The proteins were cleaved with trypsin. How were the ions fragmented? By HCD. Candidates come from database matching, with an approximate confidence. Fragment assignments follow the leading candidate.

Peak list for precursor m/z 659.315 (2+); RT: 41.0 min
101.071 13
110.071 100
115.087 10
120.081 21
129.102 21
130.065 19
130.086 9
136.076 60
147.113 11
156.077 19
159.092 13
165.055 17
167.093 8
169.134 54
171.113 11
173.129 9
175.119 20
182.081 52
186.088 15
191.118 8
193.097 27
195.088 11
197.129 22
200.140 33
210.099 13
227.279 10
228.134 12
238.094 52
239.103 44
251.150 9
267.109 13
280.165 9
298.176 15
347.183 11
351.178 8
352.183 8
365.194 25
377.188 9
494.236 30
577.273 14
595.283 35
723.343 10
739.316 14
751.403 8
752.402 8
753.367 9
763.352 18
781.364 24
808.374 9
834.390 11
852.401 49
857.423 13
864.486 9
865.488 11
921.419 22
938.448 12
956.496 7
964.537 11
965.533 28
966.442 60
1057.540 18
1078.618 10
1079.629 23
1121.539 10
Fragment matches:
182.081 → y1 +Y
239.103 → y2 +G
352.183 → y3 +I
723.343 → y6 +WAN
228.134 → b2 +NI
365.194 → b3 +H
494.236 → b4 +E
595.283 → b5 +T
781.364 → b6 +W
852.401 → b7 +A
966.442 → b8 +N
347.183 → b3-H2O
577.273 → b5-H2O
763.352 → b6-H2O
834.390 → b7-H2O
200.140 → a2
753.367 → a6
938.448 → a8
171.113 → int IG
186.088 → int AN
251.150 → int IH
267.109 → int HE
110.071 → imm(H)
136.076 → imm(Y)
159.092 → imm(W)
First choice: NIHETWANIGY (confidence 0.99)
PTMs: none
Calculated mass: 1316.6149 Da
Bonds covered: 9 of 10
Order not shown by the fragments: N1-I2